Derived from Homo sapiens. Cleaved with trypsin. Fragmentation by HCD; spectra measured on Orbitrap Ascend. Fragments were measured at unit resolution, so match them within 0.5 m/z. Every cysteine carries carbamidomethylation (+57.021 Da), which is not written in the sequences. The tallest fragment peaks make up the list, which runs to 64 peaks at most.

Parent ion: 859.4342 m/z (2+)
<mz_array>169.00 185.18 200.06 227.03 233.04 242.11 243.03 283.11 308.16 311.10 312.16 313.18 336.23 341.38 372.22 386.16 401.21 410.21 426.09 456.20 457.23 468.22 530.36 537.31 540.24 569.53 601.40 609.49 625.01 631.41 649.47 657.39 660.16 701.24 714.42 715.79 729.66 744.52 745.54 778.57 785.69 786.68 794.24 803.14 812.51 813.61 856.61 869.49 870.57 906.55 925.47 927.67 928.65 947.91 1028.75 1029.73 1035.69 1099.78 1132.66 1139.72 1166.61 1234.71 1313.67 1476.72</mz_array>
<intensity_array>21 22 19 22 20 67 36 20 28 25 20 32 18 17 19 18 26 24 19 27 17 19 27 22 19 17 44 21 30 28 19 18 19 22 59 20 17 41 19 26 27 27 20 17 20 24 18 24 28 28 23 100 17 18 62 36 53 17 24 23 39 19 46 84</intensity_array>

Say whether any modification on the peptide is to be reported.
Yes, it bears a heavy SILAC label on R13.

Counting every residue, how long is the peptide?
Number of residues: 13.

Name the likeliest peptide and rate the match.
LQYFMEQFYGIIR(+10.01)
Confidence: 99%
Close rivals: none in contention

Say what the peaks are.
185.18 = y1, 468.22 = y4, 631.41 = y5, 778.57 = y6, 906.55 = y7, 1035.69 = y8, 1166.61 = y9, 1313.67 = y10, 657.39 = y10(2+), 1476.72 = y11, 803.14 = y12(2+), 242.11 = b2, 812.51 = b6

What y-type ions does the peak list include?
y1, y4, y5, y6, y7, y8, y9, y10, y11 and y12.

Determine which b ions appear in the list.
b2 and b6.